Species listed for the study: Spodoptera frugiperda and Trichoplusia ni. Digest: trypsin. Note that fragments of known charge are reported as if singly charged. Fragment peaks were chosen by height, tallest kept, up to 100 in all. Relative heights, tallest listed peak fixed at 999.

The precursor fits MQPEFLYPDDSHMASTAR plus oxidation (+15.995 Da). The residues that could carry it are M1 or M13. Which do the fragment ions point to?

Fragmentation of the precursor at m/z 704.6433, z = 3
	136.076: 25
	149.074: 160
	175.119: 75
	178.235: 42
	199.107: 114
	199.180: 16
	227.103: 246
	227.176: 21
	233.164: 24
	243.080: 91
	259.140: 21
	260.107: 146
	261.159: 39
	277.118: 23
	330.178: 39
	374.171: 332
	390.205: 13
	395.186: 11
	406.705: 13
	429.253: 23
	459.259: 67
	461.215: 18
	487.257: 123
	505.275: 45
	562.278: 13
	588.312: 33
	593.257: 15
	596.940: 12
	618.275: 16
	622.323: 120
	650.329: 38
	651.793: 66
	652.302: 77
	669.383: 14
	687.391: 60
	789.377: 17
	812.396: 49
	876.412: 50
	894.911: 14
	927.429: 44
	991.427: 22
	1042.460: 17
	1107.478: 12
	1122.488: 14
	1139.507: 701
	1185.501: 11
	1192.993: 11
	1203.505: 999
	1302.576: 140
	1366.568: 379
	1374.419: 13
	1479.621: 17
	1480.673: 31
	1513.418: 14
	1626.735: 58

MQPEFLYPDDSHM[Oxidation]ASTAR, with M13 as the site. b2+ at 260.107, y11+ at 1203.505 and y12+ at 1366.568 can be matched with the modification on M13, but not with it on M1.

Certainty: 99%
Labelled peaks: 136.076 immonium Y | 175.119 y1+ | 199.107 internal-PE-CO | 227.103 internal-PE | 233.164 internal-FL-CO | 243.080 b2-NH3+ | 260.107 b2+ | 261.159 internal-FL | 277.118 internal-EF | 330.178 y3-NH3+ | 374.171 internal-PEF | 390.205 internal-EFL | 395.186 y7++ | 487.257 y5-H2O+ | 505.275 y5+ | 588.312 y6-CH4SO+ | 593.257 y11-H2O++ | 618.275 y16+++ | 652.302 y6+ | 789.377 y7+ | 812.396 y8-CH4SO+ | 876.412 y8+ | 927.429 y9-CH4SO+ | 991.427 y9+ | 1042.460 y10-CH4SO+ | 1139.507 y11-CH4SO+ | 1185.501 y11-H2O+ | 1203.505 y11+ | 1302.576 y12-CH4SO+ | 1366.568 y12+ | 1626.735 y14+